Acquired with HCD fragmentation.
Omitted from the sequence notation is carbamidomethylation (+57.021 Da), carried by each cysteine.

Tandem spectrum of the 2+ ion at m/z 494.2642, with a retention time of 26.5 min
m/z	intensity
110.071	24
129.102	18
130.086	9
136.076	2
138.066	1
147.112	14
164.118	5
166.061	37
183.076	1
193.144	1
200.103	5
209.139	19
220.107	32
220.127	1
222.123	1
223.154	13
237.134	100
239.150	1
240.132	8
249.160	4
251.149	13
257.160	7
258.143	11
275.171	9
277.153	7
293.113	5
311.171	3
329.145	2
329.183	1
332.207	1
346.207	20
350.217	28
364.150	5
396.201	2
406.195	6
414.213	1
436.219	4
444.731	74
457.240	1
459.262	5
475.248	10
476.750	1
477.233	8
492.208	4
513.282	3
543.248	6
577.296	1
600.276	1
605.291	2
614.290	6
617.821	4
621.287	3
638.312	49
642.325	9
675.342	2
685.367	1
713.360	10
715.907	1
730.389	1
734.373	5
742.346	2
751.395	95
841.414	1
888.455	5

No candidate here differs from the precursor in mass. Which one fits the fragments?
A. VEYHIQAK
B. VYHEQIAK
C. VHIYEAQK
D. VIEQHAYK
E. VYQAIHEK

C, sequence VHIYEAQK. Matching b and y ions: 6 for A, 4 for B, 14 for C, 4 for D and 4 for E.

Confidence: very high, 99%
Explained peaks:
| m/z | ion |
|---|---|
| 110.07 | H immonium |
| 129.10 | y1-H2O |
| 130.09 | y1-NH3 |
| 136.08 | Y immonium |
| 147.11 | y1 |
| 200.10 | internal AQ |
| 209.14 | a2 |
| 223.15 | internal HI-CO |
| 237.13 | b2 |
| 249.16 | internal IY-CO |
| 251.15 | internal HI |
| 257.16 | y2-H2O |
| 258.14 | y2-NH3 |
| 275.17 | y2 |
| 277.15 | internal IY |
| 293.11 | internal YE |
| 329.15 | internal EAQ |
| 329.18 | y3-NH3 |
| 332.21 | b3-H2O |
| 346.21 | y3 |
| 350.22 | b3 |
| 364.15 | internal YEA |
| 406.20 | internal IYE |
| 414.21 | internal HIY |
| 436.22 | y7-NH3++ |
| 444.73 | y7++ |
| 457.24 | y4-H2O |
| 475.25 | y4 |
| 477.23 | internal IYEA |
| 492.21 | internal YEAQ |
| 513.28 | b4 |
| 621.29 | y5-NH3 |
| 638.31 | y5 |
| 642.33 | b5 |
| 685.37 | a6 |
| 713.36 | b6 |
| 734.37 | y6-NH3 |
| 751.40 | y6 |
| 841.41 | b7 |
| 888.46 | y7 |